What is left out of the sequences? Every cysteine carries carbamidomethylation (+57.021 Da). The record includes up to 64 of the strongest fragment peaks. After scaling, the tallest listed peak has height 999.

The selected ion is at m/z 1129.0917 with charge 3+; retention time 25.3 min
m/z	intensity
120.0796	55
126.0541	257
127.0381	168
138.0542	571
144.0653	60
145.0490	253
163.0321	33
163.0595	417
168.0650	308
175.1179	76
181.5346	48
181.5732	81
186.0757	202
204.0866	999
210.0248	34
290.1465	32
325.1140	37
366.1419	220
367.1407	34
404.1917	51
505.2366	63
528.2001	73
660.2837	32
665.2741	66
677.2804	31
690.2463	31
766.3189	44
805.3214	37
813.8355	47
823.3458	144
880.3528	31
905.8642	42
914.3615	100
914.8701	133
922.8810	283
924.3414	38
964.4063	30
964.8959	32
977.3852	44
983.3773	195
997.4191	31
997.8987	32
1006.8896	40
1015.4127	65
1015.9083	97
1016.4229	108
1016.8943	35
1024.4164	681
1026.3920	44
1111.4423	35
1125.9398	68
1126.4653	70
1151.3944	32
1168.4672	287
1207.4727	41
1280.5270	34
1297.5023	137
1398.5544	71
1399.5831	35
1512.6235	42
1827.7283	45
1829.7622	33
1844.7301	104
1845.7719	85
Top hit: FAN[+1540.5285]NTEGQCGTCTNDR [high]
Molecular formula: C128H205N27O75S2
Monoisotopic mass: 3384.2499 Da
Matched intensity: 64%
Precursor neutral mass: 3384.253 Da
Order taken from the database: F1-N4
Peak annotations:
120.0796	Imm-F
138.0542	ox HexNAc fragment
144.0653	ox HexNAc fragment
168.0650	ox HexNAc-2H2O
175.1179	y1
186.0757	ox HexNAc-H2O
204.0866	ox HexNAc
290.1465	y2
366.1419	ox HexHexNAc
404.1917	y3
505.2366	y4
528.2001	ox Hex2HexNAc
665.2741	y5
677.2804	b6
766.3189	y6
805.3214	y7-H2O
823.3458	y7
922.8810	Y0++
983.3773	y8
1024.4164	Y1++
1111.4423	y9
1125.9398	Y2++
1168.4672	y10
1297.5023	y11
1398.5544	y12
1844.7301	Y0

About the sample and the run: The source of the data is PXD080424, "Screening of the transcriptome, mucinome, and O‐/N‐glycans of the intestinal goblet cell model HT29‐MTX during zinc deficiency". In terms of species, the sample is from Homo sapiens. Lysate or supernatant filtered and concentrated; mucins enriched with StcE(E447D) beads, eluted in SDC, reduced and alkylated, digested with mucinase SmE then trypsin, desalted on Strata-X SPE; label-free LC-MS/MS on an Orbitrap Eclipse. The enzyme used for digestion was trypsin. Tandem mass spectra were obtained on Orbitrap Eclipse by means of HCD fragmentation.